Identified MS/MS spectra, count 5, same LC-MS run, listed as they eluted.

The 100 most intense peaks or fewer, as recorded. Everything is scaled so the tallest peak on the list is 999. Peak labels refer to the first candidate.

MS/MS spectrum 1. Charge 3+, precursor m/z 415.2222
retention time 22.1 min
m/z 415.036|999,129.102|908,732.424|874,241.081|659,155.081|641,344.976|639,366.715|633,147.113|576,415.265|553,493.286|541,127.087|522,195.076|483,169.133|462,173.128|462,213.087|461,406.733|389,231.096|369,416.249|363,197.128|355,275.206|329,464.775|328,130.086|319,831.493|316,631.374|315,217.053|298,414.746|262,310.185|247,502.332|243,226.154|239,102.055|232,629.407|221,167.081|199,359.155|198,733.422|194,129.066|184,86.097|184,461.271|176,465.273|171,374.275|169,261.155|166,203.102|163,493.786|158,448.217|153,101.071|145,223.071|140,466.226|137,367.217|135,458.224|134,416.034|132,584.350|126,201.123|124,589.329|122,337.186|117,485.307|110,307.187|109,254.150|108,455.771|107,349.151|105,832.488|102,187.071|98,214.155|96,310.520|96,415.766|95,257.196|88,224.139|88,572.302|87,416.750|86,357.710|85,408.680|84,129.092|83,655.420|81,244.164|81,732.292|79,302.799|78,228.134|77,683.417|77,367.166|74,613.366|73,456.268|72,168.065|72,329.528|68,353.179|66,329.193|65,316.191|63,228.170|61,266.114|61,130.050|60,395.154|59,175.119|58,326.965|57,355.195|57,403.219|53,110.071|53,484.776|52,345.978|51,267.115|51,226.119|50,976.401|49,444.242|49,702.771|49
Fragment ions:
- 147.113: y1+
- 275.206: y2+
- 374.275: y3+
- 502.332: y4+
- 631.374: y5+
- 316.191: y5++
- 732.424: y6+
- 366.715: y6++
- 831.493: y7+
- 464.775: y8++
- 310.185: y8+++
- 493.286: y9++
- 329.193: y9+++
- 129.102: y1-H2O+
- 130.086: y1-NH3+
- 257.196: y2-H2O+
- 485.307: y4-NH3+
- 613.366: y5-H2O+
- 307.187: y5-H2O++
- 357.710: y6-H2O++
- 455.771: y8-H2O++
- 484.776: y9-NH3++
- 241.081: b2-H2O+
- 395.154: b4-H2O+
- 102.055: a1+
- 231.096: a2+
- 254.150: internal-GPV
- 355.195: internal-GPVT
- 359.155: internal-TEQ
- 458.224: internal-VTEQ
- 101.071: Q immonium
- 310.520: y8+++ 13C
- 329.528: y9+++ 13C
- 367.217: y6++ 13C
- 456.268: y8-H2O++ 13C
- 465.273: y8++ 13C
- 493.786: y9++ 13C
- 733.422: y6+ 13C
Candidate peptides:
1) EEGPVTEQVKK | 0.99
Elemental formula: C53H90N14O20 | Source protein: Ataxin-2-like protein (Atxn2l, Q7TQH0) | Protein's organism: Mus musculus | Measured neutral mass: 1242.645 Da

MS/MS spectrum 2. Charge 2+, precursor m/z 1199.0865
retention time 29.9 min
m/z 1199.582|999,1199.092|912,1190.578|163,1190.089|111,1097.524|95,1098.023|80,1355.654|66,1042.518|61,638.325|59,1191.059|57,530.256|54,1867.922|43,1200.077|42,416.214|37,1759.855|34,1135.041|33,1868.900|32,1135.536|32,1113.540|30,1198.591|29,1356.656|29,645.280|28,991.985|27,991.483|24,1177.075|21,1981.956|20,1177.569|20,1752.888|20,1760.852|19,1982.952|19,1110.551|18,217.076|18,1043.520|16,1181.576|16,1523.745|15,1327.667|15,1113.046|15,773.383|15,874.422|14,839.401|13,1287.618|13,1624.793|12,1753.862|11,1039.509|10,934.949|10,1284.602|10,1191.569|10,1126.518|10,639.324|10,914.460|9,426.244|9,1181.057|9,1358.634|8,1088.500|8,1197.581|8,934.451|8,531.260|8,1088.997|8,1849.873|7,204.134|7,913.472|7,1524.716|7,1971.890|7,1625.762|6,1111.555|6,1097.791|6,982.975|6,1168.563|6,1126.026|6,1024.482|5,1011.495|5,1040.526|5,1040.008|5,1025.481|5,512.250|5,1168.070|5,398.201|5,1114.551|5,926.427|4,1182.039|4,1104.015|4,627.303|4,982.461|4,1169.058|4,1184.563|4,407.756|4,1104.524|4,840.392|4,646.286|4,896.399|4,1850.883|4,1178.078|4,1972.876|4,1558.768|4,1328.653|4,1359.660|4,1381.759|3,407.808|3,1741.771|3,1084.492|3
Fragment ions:
- 204.134: y2+
- 416.214: y4+
- 530.256: y5+
- 645.280: y6+
- 773.383: y7+
- 874.422: y8+
- 1042.518: y10+
- 1113.540: y11+
- 1287.618: y13+
- 1358.634: y14+
- 1558.768: y16+
- 1759.855: y18+
- 1113.046: y22++
- 426.244: b4+
- 638.325: b6+
- 839.401: b8+
- 926.427: b9+
- 1039.509: b10+
- 1110.551: b11+
- 1284.602: b13+
- 1355.654: b14+
- 1523.745: b16+
- 1624.793: b17+
- 1752.888: b18+
- 1867.922: b19+
- 934.451: b19++
- 1981.956: b20+
- 991.483: b20++
- 1097.524: b22++
- 1126.026: b23++
- 398.201: y4-H2O+
- 512.250: y5-H2O+
- 1849.873: b19-H2O+
- 982.461: b20-H2O++
- 982.975: b20-NH3++
- 1088.500: b22-H2O++
- 1327.667: a14+
- 1190.089: p-H2O++
- 1199.092: p++
- 531.260: y5+ 13C
- 639.324: b6+ 13C
- 646.286: y6+ 13C
- 934.949: b19++ 13C
- 991.985: b20++ 13C
- 1043.520: y10+ 13C
- 1088.997: b22-H2O++ 13C
- 1098.023: b22++ 13C
- 1111.555: b11+ 13C
- 1114.551: y11+ 13C
- 1126.518: b23++ 13C
- 1356.656: b14+ 13C
- 1760.852: y18+ 13C
- 1850.883: b19-H2O+ 13C
- 1982.952: b20+ 13C
Candidate peptides:
1) ATPRPDSNSLASSAPATKDNPDGK | 0.99
Elemental formula: C98H161N31O39 | Source protein: Treacle protein (Tcof1, O08784) | Protein's organism: Mus musculus | Measured neutral mass: 2396.158 Da

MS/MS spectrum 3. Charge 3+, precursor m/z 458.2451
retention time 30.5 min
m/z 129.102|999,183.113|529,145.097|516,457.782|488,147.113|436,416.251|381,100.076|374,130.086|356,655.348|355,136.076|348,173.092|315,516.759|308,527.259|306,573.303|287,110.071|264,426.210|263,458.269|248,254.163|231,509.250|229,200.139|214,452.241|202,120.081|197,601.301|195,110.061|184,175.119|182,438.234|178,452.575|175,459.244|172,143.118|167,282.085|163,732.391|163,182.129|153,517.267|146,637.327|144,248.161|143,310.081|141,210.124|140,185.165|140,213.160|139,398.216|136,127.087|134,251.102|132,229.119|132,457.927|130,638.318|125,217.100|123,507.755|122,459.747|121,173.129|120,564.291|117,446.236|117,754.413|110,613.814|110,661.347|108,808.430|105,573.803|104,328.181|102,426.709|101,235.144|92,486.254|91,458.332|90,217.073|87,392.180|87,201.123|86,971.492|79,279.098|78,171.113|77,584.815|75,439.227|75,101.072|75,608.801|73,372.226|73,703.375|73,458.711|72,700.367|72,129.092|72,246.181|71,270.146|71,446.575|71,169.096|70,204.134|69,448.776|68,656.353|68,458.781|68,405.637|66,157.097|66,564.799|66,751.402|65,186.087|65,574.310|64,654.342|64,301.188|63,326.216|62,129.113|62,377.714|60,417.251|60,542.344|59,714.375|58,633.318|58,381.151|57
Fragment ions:
- 147.113: y1+
- 398.216: y4+
- 527.259: y5+
- 655.348: y6+
- 328.181: y6++
- 377.714: y7++
- 516.759: y9++
- 573.303: y10++
- 613.814: b11++
- 129.102: y1-H2O+
- 130.086: y1-NH3+
- 509.250: y5-H2O+
- 507.755: y9-H2O++
- 564.291: y10-H2O++
- 210.124: b2-H2O+
- 438.234: b4-H2O+
- 601.301: b5-H2O+
- 700.367: b6-H2O+
- 101.072: a1+
- 200.139: a2+
- 452.241: p-H2O+++
- 381.151: internal-EGGH
- 392.180: internal-LDY
- 110.071: H immonium
- 136.076: Y immonium
- 452.575: p-H2O+++ 13C
- 573.803: y10++ 13C
- 574.310: y10++ 13C2
- 656.353: y6+ 13C
Candidate peptides:
1) QVLDYVKEGGHK | 0.99
Elemental formula: C61H97N17O19 | Source protein: FERM, ARHGEF and pleckstrin domain-containing protein 1 (Farp1, F8VPU2) | Protein's organism: Mus musculus | Measured neutral mass: 1371.713 Da

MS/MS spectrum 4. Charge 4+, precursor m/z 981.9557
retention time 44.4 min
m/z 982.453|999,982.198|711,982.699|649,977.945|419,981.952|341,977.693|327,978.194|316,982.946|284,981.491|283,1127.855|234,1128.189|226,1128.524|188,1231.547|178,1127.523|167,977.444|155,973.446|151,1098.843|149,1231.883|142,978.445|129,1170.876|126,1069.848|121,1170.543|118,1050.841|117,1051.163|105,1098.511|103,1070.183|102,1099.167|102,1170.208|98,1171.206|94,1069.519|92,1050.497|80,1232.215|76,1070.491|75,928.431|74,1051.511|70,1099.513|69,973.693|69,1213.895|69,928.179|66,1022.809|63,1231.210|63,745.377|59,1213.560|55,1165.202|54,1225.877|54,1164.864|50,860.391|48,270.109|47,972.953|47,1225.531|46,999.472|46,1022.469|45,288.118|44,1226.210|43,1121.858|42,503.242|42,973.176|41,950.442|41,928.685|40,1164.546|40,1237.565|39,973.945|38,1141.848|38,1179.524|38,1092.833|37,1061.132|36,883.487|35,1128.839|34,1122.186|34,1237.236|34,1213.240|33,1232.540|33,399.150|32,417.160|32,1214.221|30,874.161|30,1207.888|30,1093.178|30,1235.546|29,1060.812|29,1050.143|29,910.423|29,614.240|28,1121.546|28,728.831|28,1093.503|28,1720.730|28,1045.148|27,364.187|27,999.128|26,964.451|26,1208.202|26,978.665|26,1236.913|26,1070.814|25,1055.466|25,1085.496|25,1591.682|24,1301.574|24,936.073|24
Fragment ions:
- 503.242: y5+
- 745.377: y7+
- 860.391: y8+
- 728.831: y15++
- 999.128: y28+++
- 1050.497: y30+++
- 1069.519: y31+++
- 1127.523: y33+++
- 1170.208: y34+++
- 1213.240: y35+++
- 1236.913: y36+++
- 288.118: b3+
- 417.160: b4+
- 1022.469: b30+++
- 1060.812: b31+++
- 1098.511: b32+++
- 1231.210: b36+++
- 364.187: y7-H2O++
- 1055.466: y10-NH3+
- 270.109: b3-H2O+
- 399.150: b4-H2O+
- 614.240: b6-H2O+
- 977.444: p-H2O++++
- 977.693: p-NH3++++
- 981.952: p++++
- 977.945: p-NH3++++ 13C
- 978.194: p-NH3++++ 13C2
- 978.445: p-NH3++++ 13C3
- 982.198: p++++ 13C
- 982.453: p++++ 13C2
- 982.699: p++++ 13C3
- 999.472: y28+++ 13C
- 1022.809: b30+++ 13C
- 1050.841: y30+++ 13C
- 1069.848: y31+++ 13C
- 1070.183: y31+++ 13C2
- 1098.843: b32+++ 13C
- 1127.855: y33+++ 13C
- 1128.189: y33+++ 13C2
- 1128.524: y33+++ 13C3
- 1170.543: y34+++ 13C
- 1170.876: y34+++ 13C2
- 1171.206: y34+++ 13C3
- 1231.547: b36+++ 13C
- 1231.883: b36+++ 13C2
- 1232.215: b36+++ 13C3
Candidate peptides:
1) ESAEQSSGPGPSLRPQNSTTWRDGGGRGPDDLEGPDSK | 0.90
Elemental formula: C160H250N52O64 | Source protein: Protein PRRC2A (Prrc2a, Q7TSC1) | Protein's organism: Mus musculus | Measured neutral mass: 3923.794 Da

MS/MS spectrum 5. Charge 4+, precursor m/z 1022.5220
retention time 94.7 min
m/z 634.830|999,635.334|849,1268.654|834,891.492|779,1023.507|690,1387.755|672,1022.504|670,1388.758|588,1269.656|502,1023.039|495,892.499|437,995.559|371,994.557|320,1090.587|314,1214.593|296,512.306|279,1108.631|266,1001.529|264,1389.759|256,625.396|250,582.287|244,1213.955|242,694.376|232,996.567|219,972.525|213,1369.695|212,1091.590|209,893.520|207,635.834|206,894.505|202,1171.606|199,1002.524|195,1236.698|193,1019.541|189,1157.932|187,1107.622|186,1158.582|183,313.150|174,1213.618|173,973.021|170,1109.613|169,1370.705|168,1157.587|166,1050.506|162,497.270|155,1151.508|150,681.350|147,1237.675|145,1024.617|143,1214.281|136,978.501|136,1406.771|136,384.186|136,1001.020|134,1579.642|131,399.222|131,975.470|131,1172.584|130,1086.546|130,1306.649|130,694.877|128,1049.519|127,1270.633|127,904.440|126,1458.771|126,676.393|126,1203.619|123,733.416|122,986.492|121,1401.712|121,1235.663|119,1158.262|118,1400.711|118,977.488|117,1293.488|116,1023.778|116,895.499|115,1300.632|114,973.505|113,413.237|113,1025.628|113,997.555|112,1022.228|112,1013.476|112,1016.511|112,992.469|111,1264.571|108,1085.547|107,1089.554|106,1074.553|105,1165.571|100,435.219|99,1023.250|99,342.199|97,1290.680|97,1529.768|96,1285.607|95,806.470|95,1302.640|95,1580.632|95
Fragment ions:
- 435.219: y4+
- 582.287: y5+
- 681.350: y6+
- 891.492: y8+
- 1019.541: y9+
- 1090.587: y10+
- 1290.680: y12+
- 1387.755: y13+
- 694.376: y13++
- 1458.771: y14+
- 342.199: b3+
- 413.237: b4+
- 512.306: b5+
- 625.396: b6+
- 1024.617: b10+
- 1001.529: y9-H2O+
- 313.150: internal-PSQ
- 384.186: internal-PSQA
- 399.222: internal-DLAV
- 497.270: internal-PSLAQ
- 694.877: y13++ 13C
- 892.499: y8+ 13C
- 1002.524: y9-H2O+ 13C
- 1025.628: b10+ 13C
- 1091.590: y10+ 13C
- 1388.758: y13+ 13C
- 1389.759: y13+ 13C2
Candidate peptides:
1) IDLAVLLGKTPSSM(+15.99)ENDSSNLDPSQAPSLAQPLVFSNSK | 0.90
Elemental formula: C176H288N46O63S | Measured neutral mass: 4086.059 Da

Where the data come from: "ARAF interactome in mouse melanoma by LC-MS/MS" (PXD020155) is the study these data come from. Sample from Mus musculus. Recorded for this sample: strain: NRAS-mutated mouse melanoma cells; material: cultured melanoma cells; medium: HAM F-12 with 10% fetal bovine serum; extract: anti-ARAF immunoprecipitation, on-bead tryptic digest. Proteolysis: trypsin. How were the spectra acquired? On Q Exactive HF-X, using HCD.